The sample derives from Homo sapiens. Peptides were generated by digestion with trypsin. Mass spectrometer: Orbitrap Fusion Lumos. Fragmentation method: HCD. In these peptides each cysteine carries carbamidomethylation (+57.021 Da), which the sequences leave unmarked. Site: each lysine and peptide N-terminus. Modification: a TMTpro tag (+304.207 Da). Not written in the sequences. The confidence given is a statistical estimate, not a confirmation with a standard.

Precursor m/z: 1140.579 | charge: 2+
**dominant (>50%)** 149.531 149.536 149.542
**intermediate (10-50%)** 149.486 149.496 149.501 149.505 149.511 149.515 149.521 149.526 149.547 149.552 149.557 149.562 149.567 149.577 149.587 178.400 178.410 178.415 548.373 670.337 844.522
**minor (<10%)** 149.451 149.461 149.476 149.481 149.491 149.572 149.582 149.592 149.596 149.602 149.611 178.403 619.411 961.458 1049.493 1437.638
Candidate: SYDYQSVCEPGAAPK (0.90)
PTMs: only the fixed ones; Monoisotopic mass: 2279.1389 Da; Cleavages seen: 5 of 14; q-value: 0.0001; Species: Homo sapiens
Peak annotations: y2 (548.373); y3 (619.411); b3 (670.337); y6 (844.522); b5 (961.458)